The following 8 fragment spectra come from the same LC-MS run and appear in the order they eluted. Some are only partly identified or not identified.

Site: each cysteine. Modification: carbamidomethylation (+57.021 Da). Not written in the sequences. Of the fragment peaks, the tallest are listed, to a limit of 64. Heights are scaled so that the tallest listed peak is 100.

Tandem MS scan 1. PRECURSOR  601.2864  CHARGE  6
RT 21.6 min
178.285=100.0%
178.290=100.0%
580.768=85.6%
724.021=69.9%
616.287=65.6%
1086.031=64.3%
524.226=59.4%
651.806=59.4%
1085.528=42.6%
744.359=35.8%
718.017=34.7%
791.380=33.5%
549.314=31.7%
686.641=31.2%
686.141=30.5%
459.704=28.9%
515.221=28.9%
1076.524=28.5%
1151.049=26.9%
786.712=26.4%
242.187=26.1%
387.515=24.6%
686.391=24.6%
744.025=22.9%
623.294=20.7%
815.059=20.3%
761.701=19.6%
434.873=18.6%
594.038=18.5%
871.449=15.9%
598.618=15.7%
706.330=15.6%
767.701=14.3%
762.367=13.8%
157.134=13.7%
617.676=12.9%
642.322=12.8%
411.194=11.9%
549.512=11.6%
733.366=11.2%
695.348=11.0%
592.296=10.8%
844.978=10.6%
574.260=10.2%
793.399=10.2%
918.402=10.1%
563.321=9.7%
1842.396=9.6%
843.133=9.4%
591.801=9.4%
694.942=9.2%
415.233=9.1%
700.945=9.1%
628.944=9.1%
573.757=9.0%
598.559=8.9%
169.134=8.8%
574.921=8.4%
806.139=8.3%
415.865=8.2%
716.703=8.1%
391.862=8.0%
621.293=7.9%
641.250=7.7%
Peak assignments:
mz,ion
580.77,y10++
724.02,b18+++
616.29,y11++
1086.03,b18++ iso1
524.23,y9++
651.81,y12++
1085.53,b18++
744.36,y20+++ iso1
791.38,b20+++
459.70,y8++
515.22,y9-H2O++
1076.52,b18-H2O++
1151.05,b19++
786.71,y21+++
387.52,y10+++
744.03,y20+++
623.29,b10++
815.06,b21+++
434.87,y12+++
871.45,b14++
706.33,y19+++
767.70,b19+++
642.32,y6
411.19,y11+++
574.26,b9++ iso1
793.40,b13++
918.40,y8
573.76,b9++
415.87,b10+++
641.25,b5-H2O
Putative peptide: MHQFDKVEMVQIVRPEDSMAALEEM(ox)TGHAEK (prob. 90%)
Modified residues: oxidation on M25
Organism: Escherichia coli

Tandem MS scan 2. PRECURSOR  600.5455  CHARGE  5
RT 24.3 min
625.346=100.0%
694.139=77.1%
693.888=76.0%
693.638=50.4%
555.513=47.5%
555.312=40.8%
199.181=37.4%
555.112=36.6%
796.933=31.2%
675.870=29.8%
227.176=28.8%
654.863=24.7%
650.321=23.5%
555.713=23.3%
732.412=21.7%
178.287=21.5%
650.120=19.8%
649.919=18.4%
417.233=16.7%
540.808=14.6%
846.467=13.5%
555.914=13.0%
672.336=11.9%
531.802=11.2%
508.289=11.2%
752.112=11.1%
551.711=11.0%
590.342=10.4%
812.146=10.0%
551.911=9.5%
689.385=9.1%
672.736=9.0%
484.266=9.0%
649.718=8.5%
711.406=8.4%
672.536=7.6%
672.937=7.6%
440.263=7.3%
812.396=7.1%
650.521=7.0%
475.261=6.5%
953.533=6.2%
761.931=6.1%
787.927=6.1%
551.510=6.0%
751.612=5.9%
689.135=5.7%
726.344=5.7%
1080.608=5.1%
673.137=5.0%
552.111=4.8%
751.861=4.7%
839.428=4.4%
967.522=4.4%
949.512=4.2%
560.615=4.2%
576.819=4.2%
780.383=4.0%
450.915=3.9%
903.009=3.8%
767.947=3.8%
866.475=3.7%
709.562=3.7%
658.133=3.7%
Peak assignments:
mz,ion
625.35,y11++
555.51,y26^5 iso1
555.31,y26^5
199.18,a2
796.93,y14++
675.87,y12++
227.18,b2
555.71,y26^5 iso2
732.41,y13++
417.23,y11+++
846.47,y15++
555.91,y26^5 iso3
440.26,y4
953.53,y8
787.93,y14-H2O++
576.82,y10++
450.92,y12+++
903.01,y16++
Putative peptide: ILPAVDKGDALTLVELTPAQHFTKPPAR (prob. 60%); ILPAVNKGDALTLVELTPAQHFTKPPAR as its M+1 isotope (prob. 30%)

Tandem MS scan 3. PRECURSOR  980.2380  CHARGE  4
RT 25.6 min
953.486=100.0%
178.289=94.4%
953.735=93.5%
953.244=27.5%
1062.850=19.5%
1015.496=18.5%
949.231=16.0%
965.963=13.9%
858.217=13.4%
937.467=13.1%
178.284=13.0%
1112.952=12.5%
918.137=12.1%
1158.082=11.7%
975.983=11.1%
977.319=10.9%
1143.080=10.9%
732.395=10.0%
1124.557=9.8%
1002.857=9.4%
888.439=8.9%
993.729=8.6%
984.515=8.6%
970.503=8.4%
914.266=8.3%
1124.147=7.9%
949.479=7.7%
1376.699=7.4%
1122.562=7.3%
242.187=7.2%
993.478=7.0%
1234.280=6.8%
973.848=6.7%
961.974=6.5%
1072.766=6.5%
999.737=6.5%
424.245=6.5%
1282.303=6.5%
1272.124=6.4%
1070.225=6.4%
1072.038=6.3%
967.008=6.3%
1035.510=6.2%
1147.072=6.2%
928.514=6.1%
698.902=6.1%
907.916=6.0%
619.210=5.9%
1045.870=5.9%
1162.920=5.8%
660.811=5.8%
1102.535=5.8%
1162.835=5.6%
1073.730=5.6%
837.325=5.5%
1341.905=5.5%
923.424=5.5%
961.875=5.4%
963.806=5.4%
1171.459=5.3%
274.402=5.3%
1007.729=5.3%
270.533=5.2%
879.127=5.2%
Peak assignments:
mz,ion
1062.85,y30+++
1015.50,y19++
965.96,y18++
975.98,precursor-NH3++++
1143.08,b21-H2O++
732.40,b6
888.44,b16++
1122.56,y21++
1272.12,y24++
1072.04,y20++
928.51,b8
907.92,y17-NH3++
Putative peptide: FKDEIVPVMTQSNGQTLVVDTDEQPRTDASAEGLAR (prob. 60%)

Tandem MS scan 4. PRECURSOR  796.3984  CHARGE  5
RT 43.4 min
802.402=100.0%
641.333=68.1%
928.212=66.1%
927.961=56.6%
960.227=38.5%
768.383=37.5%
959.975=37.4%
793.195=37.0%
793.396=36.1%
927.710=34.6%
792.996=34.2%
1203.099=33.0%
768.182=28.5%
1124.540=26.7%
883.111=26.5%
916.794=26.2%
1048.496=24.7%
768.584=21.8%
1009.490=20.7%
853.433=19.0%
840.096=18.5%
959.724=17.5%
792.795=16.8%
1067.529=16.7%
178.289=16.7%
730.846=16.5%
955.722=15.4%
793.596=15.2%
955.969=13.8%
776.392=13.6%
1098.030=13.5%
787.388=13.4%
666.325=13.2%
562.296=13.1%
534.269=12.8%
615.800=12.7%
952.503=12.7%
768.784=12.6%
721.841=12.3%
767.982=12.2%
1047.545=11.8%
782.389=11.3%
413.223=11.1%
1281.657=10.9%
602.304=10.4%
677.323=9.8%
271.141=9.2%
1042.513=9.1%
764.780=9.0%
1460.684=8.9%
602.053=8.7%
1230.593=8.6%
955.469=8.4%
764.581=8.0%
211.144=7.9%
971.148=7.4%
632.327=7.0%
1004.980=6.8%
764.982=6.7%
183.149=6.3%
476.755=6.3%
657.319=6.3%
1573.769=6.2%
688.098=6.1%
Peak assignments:
mz,ion
802.40,y22+++
641.33,y12++
768.38,y35^5 iso2
793.20,precursor-NH3^5 iso1
793.40,precursor-NH3^5 iso2
793.00,precursor-NH3^5
1203.10,y22++
768.18,y35^5 iso1
883.11,y24+++
916.79,y25+++
1048.50,y19++
768.58,y35^5 iso3
1009.49,y27+++
853.43,b9
840.10,y23+++
792.80,precursor-H2O^5
1067.53,b11
730.85,b14++
793.60,precursor-NH3^5 iso3
776.39,y7
1098.03,y20++
787.39,b15++
666.33,b13++
562.30,y5
534.27,b11++
615.80,b12++
952.50,b10
721.84,b14-H2O++
767.98,y35^5
1047.55,y10
1281.66,y12
677.32,y6
271.14,b3
1042.51,y28+++
1460.68,b14
1230.59,b12
211.14,int LP
971.15,y26+++
632.33,y12-H2O++
1004.98,y18++
183.15,int LP-CO
476.76,b10++
657.32,b13-H2O++
1573.77,b15
Putative peptide: AAQGAFHGIVDYTELPLVSVDFNHDPHSAIVDGTQTR (prob. 90%)
Modified residues: none
Organism: Escherichia coli

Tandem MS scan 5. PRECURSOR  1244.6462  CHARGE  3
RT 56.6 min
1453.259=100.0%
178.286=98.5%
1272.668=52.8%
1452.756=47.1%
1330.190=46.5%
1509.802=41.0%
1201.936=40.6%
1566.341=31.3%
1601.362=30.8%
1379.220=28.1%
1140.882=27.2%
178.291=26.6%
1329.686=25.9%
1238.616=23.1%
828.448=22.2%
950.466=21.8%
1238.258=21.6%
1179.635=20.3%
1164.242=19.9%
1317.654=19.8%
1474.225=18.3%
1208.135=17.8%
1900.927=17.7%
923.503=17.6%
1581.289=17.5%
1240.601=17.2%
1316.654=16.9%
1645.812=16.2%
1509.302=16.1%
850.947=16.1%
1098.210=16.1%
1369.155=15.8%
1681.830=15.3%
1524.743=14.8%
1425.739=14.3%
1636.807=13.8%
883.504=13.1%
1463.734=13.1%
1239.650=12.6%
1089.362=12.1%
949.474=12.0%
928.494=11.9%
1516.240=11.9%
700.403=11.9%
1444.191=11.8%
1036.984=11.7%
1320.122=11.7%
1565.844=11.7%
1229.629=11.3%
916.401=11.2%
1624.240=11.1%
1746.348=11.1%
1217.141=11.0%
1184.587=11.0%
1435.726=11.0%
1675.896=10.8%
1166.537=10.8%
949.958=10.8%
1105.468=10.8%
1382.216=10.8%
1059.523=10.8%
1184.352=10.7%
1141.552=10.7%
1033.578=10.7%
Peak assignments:
mz,ion
1453.26,y29++ iso1
1272.67,y26++
1452.76,y29++
1330.19,y27++ iso1
1509.80,y30++ iso1
1566.34,y31++ iso1
1601.36,y32++
1379.22,y28++
1329.69,y27++
828.45,b9
1179.64,y24++
923.50,y19++
1316.65,b28-NH3++
1509.30,y30++
883.50,y8
1565.84,y31++
1675.90,y17
Putative peptide: GESTGVALIFVNGEGENVIGIHAGANAALSPALVEAQR (prob. 90%)
Modified residues: none
Organism: Escherichia coli

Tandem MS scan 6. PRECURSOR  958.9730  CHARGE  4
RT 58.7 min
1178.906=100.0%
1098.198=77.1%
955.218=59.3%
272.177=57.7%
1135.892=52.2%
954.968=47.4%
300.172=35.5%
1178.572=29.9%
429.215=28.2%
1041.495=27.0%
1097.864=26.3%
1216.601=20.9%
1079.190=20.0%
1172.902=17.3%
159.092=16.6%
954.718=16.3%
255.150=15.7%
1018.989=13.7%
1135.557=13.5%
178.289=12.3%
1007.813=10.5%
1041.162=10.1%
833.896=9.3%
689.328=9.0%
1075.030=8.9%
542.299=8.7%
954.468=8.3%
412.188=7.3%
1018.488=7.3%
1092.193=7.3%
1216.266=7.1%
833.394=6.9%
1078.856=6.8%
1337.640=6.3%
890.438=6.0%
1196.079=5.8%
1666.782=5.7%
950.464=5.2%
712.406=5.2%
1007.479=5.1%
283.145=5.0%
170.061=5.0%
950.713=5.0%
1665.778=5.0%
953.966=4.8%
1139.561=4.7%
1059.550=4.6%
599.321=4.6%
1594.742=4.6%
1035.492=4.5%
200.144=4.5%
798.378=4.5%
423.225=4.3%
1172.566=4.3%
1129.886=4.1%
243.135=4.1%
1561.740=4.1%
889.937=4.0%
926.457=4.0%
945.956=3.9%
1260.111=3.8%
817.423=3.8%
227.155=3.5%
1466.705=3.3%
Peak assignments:
mz,ion
1178.91,y29+++ iso1
1098.20,y27+++ iso1
272.18,a2
1135.89,y28+++ iso1
954.97,b16-H2O++
300.17,b2
1178.57,y29+++
429.22,b3
1041.50,y25+++ iso1
1097.86,y27+++
1216.60,y30+++ iso1
1079.19,y26+++ iso1
159.09,Imm-W
954.72,precursor-NH3++++
1018.99,y16++ iso1
1135.56,y28+++
1007.81,y24+++ iso1
1041.16,y25+++
833.90,y13++ iso1
689.33,y5
1075.03,y17++
542.30,b4
954.47,precursor-H2O++++
1018.49,y16++
1216.27,y30+++
833.39,y13++
1078.86,y26+++
1337.64,y10
890.44,y14++ iso1
1196.08,y19++
1666.78,y13 iso1
712.41,b6
1007.48,y24+++
1665.78,y13
953.97,y15++
1059.55,y8
599.32,b5
1594.74,y12
423.23,y3
243.14,int LE
889.94,y14++
1260.11,y20++
817.42,y6
Putative peptide: WLELGLTDEEKQNQLEQLAEQYDELKHEFEK (prob. 99%)
Modified residues: none
Organism: Escherichia coli

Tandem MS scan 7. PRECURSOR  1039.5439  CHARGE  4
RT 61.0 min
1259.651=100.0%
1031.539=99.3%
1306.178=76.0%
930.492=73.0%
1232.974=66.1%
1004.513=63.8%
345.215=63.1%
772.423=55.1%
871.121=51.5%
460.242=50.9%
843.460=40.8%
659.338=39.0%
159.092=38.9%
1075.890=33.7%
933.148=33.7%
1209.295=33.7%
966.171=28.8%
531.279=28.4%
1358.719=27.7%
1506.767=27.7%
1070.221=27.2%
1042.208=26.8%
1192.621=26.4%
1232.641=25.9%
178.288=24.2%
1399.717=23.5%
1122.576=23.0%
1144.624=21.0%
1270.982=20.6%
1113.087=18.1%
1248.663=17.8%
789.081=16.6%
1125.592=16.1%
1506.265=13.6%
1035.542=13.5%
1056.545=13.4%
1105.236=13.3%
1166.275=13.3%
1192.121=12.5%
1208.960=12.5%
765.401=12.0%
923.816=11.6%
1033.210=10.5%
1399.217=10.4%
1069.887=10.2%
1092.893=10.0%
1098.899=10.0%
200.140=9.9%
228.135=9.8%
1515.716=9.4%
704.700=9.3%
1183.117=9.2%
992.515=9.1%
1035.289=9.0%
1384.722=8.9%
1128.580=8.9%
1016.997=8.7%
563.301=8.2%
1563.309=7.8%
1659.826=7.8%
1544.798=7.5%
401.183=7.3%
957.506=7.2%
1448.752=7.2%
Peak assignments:
mz,ion
1259.65,y12
1031.54,y10
1306.18,b23++
930.49,y9
1232.97,b33+++ iso1
1004.51,b26+++
345.22,y3
772.42,y7
871.12,b23+++
460.24,y4
843.46,y8
659.34,y6
159.09,Imm-W
1075.89,b28+++
933.15,b24+++
1209.30,b32+++ iso1
966.17,b25+++
531.28,y5
1358.72,y13
1506.77,b26++ iso1
1042.21,b27+++
1192.62,b21++ iso1
1232.64,b33+++
1399.72,b24++ iso1
1144.62,y11
1270.98,b34+++
1113.09,b19++
1248.66,b22++
1506.27,b26++
1035.54,precursor-NH3++++ iso1
1056.55,b18++
1166.28,b31+++
1192.12,b21++
1208.96,b32+++
1399.22,b24++
200.14,a2
228.14,b2
704.70,b18+++
1183.12,b21-H2O++
992.52,b17++
1035.29,precursor-NH3++++
1128.58,b30+++
1659.83,y15
1544.80,y14
401.18,int DWV
1448.75,b25++
Putative peptide: NIILAAHTTHDHIVHFYQLSALDWVDITSALQADPTK (prob. 99%)
Modified residues: none
Organism: Escherichia coli

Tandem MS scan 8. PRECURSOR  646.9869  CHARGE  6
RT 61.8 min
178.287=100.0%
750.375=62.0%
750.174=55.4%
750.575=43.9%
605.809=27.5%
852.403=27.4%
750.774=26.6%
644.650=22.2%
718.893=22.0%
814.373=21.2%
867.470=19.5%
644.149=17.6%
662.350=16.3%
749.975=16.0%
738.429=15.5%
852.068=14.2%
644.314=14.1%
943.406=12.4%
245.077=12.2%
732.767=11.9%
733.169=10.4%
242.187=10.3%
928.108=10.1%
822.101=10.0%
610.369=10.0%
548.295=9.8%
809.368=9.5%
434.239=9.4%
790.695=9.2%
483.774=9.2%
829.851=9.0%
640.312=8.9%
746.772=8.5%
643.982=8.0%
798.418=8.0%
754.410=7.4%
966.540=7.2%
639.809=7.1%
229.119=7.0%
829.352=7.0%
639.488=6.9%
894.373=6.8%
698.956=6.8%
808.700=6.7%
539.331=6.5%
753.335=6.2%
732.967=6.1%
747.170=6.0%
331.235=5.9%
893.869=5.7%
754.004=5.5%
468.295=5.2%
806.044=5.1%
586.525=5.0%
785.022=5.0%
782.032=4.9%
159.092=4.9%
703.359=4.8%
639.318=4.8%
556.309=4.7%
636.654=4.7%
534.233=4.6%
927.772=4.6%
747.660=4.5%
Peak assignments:
mz,ion
605.81,y11++
852.40,b22+++ iso1
718.89,y13++
814.37,b21+++
867.47,y8
644.15,precursor-NH3^6
662.35,y12++
738.43,y7
852.07,b22+++
644.31,precursor-NH3^6 iso1
943.41,b16++
242.19,y2-H2O
928.11,b24+++
610.37,y6
548.30,y10++
434.24,y8++
790.70,b20+++
483.77,y9++
829.85,b14++ iso1
643.98,precursor-H2O^6
754.41,y14++
966.54,y9
829.35,b14++
894.37,b15++ iso1
539.33,y5
331.24,y3
893.87,b15++
468.30,y4
159.09,Imm-W
Putative peptide: MSM(ox)GHEVVGHWFNEEVKENLALLDEVEQAAHALK (prob. 60%); M(ox)SMGHEVVGHWFNEEVKENLALLDEVEQAAHALK (prob. 25%)
Organism: Escherichia coli

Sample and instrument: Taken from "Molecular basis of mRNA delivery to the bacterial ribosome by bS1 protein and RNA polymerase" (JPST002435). Species sampled: Escherichia coli. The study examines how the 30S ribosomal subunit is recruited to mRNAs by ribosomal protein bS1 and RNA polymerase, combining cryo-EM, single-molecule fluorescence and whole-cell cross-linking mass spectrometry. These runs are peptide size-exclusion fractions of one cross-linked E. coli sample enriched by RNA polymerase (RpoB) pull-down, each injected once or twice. Recorded for this sample: fraction: peptide SEC fraction 5. enzyme=trypsin. Acquisition: HCD on Orbitrap Fusion Lumos.